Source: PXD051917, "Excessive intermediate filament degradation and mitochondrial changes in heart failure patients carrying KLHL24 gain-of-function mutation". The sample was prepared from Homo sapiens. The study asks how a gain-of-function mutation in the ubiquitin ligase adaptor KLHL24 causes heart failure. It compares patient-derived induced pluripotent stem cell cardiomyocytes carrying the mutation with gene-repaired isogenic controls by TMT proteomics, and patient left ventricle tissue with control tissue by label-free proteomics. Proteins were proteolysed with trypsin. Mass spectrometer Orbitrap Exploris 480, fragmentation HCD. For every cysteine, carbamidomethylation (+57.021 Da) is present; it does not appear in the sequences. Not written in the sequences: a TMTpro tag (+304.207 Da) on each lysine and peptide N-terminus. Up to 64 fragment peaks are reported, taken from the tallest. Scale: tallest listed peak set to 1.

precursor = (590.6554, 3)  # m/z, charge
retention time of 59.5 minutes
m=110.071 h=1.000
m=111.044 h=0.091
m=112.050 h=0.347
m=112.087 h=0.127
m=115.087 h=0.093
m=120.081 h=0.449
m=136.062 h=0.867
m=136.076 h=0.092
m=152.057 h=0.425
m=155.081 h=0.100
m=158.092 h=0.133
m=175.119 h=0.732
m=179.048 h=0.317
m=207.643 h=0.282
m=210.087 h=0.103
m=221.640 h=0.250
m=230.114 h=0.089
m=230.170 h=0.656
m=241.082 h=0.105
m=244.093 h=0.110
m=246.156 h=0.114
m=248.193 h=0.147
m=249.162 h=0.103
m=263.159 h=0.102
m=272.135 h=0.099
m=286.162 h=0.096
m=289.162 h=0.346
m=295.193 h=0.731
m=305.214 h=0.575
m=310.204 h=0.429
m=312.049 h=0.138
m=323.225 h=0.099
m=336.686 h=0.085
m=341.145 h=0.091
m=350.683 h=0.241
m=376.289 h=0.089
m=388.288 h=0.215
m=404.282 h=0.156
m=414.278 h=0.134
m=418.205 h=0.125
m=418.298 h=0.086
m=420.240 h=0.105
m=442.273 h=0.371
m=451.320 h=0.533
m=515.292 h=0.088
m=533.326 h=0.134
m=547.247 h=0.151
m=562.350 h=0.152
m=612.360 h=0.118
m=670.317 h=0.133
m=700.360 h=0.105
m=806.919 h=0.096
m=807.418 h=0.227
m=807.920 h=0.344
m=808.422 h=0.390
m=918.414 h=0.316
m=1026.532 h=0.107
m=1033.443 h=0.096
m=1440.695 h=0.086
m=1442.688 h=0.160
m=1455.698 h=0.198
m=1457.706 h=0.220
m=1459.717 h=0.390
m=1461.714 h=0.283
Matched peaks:
175.119  y1
289.162  y2
418.205  y3
547.247  y4
918.414  y7
1033.443  y8
612.360  b5^2+
158.092  y1-NH3
272.135  y2-NH3
112.087  R-NH3 immonium
305.214  tag ion
Candidate: KDELEEENR [strong, 90%]
Molecular formula: C62[13C]14H126N16[15N]4O27
Cleavages seen: 6 of 8
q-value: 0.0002
Neutral mass: 1768.944 Da
Stretches of unproven order: E3-E5